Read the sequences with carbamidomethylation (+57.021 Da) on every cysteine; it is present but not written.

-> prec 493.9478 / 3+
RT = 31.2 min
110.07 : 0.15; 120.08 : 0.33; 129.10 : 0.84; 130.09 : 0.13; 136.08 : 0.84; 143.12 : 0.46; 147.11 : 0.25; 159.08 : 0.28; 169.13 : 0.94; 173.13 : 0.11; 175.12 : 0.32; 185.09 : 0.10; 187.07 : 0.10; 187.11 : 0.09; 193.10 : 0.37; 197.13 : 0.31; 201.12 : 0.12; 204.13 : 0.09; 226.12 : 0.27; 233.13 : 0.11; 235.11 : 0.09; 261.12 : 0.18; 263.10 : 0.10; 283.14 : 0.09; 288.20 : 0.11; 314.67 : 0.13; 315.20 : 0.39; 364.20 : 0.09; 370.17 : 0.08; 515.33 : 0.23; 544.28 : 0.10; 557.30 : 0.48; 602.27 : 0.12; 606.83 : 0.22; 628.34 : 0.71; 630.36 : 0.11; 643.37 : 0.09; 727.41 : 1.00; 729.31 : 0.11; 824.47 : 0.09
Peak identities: 175.12 y1, 515.33 y4, 630.36 y5, 727.41 y6, 364.20 y6 2+, 557.30 y10 2+, 606.83 y11 2+, 143.12 a2
Matches: {"GLPVSGNKPDLINR": "very likely, 90%"}
Chemical formula: C64H110N20O20 | Calculated monoisotopic mass: 1478.8205 Da | Precursor mass error: +0.7 ppm | Intensity explained: 27% | Backbone bonds with an ion: 6 of 13 | Species: Phaeodactylum tricornutum

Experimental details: Biological source: Phaeodactylum tricornutum. The sample: material: cells. For digestion, trypsin was used. Spectra from Q Exactive Plus.